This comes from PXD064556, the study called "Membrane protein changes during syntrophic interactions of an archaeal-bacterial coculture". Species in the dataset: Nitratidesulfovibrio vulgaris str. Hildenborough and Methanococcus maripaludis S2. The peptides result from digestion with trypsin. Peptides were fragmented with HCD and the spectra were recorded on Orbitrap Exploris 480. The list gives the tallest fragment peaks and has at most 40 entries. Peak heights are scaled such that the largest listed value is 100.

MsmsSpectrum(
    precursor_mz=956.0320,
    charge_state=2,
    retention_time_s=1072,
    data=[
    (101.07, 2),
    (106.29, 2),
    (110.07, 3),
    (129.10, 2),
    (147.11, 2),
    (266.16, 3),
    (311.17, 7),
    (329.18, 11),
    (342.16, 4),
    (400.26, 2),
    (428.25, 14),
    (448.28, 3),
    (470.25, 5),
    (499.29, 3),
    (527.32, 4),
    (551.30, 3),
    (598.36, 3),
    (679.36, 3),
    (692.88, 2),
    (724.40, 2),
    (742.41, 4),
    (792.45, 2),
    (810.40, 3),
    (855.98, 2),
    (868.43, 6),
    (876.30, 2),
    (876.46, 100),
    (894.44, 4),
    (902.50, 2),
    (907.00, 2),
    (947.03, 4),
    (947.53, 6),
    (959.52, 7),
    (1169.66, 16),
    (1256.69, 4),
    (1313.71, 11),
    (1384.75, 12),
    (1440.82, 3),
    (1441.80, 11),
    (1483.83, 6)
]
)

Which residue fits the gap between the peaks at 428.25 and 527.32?
Peak-to-peak difference 99.07; matches valine (V), residue mass 99.07.

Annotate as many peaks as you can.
{"y1 +K": 147.11, "y4 +TSI": 448.28, "y8": 902.50, "y9 +G": 959.52, "y11 +PI": 1169.66, "y12 +S": 1256.69, "y13 +G": 1313.71, "y14 +A": 1384.75, "y14 2+": 692.88, "y15 +V": 1483.83, "y17 2+ +QV": 855.98, "b3 +VTQ": 329.18, "b4 +V": 428.25, "b5 +V": 527.32, "b6 +A": 598.36, "b8 +GS": 742.41, "y1-H2O": 129.10, "b3-H2O": 311.17, "b8-H2O": 724.40, "p-H2O 2+": 947.03, "p-NH3 2+": 947.53, "imm(Q)": 101.07}

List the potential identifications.
VTQVVAGSPIGPNKDTSIK, near certain

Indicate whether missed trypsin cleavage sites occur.
n = 1; after K14.

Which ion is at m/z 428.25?
The signal at m/z 428.25 corresponds to b4, namely the first 4 residues (VTQV), charge 1+.

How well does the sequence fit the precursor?
The deviation from the calculated m/z of 956.0309 is +1.1 ppm.

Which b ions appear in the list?
b3, b4, b5, b6 and b8.